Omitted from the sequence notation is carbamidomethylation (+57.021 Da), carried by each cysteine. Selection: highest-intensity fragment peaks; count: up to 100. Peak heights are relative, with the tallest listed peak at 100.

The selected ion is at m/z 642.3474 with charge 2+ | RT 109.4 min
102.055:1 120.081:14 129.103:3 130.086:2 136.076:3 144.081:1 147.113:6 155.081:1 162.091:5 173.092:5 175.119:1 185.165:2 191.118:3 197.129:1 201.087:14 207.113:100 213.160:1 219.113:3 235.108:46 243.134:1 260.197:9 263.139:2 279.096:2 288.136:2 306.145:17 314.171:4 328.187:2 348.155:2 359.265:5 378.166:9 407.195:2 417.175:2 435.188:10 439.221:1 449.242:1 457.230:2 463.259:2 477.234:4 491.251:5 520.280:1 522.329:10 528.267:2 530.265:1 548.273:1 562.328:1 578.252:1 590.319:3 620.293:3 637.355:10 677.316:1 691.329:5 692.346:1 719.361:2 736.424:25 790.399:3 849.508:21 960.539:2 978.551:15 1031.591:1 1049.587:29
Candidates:
1. SFAEIVDYVLK - 0.99
Mods: none
Formula: C61H94N12O18
Bond coverage: 9 of 10
Ion assignments: 102.055 E immonium | 120.081 F immonium | 129.103 y1-H2O+ | 130.086 y1-NH3+ | 136.076 Y immonium | 147.113 y1+ | 173.092 int(AE-CO) | 185.165 int(IV-CO) | 191.118 int(FA-CO) | 201.087 int(AE) | 207.113 a2+ | 213.160 int(IV) | 219.113 int(FA) | 235.108 b2+ | 243.134 int(EI) | 260.197 y2+ | 263.139 int(YV) | 279.096 int(DY) | 288.136 b3-H2O+ | 306.145 b3+ | 314.171 int(AEI) | 328.187 int(IVD) | 348.155 int(FAE) | 359.265 y3+ | 378.166 int(VDY) | 407.195 a4+ | 417.175 b4-H2O+ | 435.188 b4+ | 457.230 int(EIVD) | 477.234 int(VDYV) | 491.251 int(IVDY) | 520.280 a5+ | 522.329 y4+ | 530.265 b5-H2O+ | 548.273 b5+ | 590.319 y10-NH3++ | 637.355 y5+ | 736.424 y6+ | 849.508 y7+ | 960.539 y8-H2O+ | 978.551 y8+ | 1049.587 y9+

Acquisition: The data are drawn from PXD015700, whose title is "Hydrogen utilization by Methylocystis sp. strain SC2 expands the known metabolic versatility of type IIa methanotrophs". Origin (species): Methylocystis hydrogenophila. Sample conditions: strain: SC2; material: cells. Proteins were proteolysed with trypsin. The peptides were measured on Q Exactive.